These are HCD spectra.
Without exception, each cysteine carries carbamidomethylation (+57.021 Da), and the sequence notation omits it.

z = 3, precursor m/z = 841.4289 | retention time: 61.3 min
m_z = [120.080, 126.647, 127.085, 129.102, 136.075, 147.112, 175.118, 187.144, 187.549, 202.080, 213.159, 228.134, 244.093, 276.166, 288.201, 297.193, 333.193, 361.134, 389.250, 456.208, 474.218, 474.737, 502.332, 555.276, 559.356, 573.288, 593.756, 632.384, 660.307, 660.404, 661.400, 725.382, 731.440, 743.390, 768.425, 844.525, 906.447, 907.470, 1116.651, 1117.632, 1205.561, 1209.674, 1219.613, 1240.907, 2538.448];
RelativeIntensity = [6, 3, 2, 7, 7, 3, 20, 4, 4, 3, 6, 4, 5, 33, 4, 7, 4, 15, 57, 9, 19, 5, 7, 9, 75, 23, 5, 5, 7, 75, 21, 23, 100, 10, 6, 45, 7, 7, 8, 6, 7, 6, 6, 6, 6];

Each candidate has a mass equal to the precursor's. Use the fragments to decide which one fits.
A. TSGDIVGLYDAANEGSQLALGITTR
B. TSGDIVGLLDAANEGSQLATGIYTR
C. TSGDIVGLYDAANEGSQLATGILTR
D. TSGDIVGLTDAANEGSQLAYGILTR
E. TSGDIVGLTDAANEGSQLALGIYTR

Choice C, TSGDIVGLYDAANEGSQLATGILTR. Matched b and y ions by option: 11 for A, 6 for B, 13 for C, 9 for D and 6 for E.

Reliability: secure
Peak identities: 136.08: immonium Y, 175.12: y1+, 213.16: int(IV), 244.09: int(NE), 276.17: y2+, 361.13: b4+, 389.25: y3+, 456.21: b5-H2O+, 474.22: b5+, 502.33: y4+, 555.28: b6-H2O+, 559.36: y5+, 573.29: b6+, 660.40: y6+, 725.38: b8-H2O+, 731.44: y7+, 743.39: b8+, 844.53: y8+, 906.45: b9+